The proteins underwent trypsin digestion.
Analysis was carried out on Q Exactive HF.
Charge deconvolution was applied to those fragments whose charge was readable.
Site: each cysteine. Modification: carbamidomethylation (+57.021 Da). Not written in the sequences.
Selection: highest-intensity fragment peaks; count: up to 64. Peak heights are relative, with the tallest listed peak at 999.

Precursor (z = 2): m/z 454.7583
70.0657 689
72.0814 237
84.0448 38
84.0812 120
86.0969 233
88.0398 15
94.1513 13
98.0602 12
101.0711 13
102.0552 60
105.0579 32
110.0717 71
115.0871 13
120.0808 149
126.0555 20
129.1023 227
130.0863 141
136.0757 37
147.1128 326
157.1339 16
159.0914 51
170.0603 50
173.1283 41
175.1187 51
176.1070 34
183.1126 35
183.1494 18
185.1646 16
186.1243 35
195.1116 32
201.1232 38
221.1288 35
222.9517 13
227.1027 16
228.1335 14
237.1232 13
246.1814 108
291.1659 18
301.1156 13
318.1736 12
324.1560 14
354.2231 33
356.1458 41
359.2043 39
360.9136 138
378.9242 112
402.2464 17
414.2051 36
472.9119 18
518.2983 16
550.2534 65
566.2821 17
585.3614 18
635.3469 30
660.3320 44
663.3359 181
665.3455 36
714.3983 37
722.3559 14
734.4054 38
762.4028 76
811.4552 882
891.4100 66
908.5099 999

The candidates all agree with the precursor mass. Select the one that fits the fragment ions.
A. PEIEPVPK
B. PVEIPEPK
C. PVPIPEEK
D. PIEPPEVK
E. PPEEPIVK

It's E: PPEEPIVK.

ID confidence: 0.98
Identified fragments:
| m/z | ion |
|---|---|
| 70.0657 | imm. P |
| 72.0814 | imm. V |
| 84.0448 | imm. E-H2O |
| 84.0812 | imm. K-NH3 |
| 86.0969 | imm. L/I |
| 102.0552 | imm. E |
| 129.1023 | y(1)-H2O+ |
| 130.0863 | y(1)-NH3+ |
| 147.1128 | y(1)+ |
| 195.1116 | b(2)+ |
| 227.1027 | internal PE |
| 246.1814 | y(2)+ |
| 324.1560 | b(3)+ |
| 356.1458 | internal PEE |
| 550.2534 | b(5)+ |
| 566.2821 | internal PEEPI |
| 585.3614 | y(5)+ |
| 663.3359 | b(6)+ |
| 714.3983 | y(6)+ |
| 734.4054 | a(7)+ |
| 762.4028 | b(7)+ |
| 811.4552 | y(7)+ |
| 908.5099 | p+ |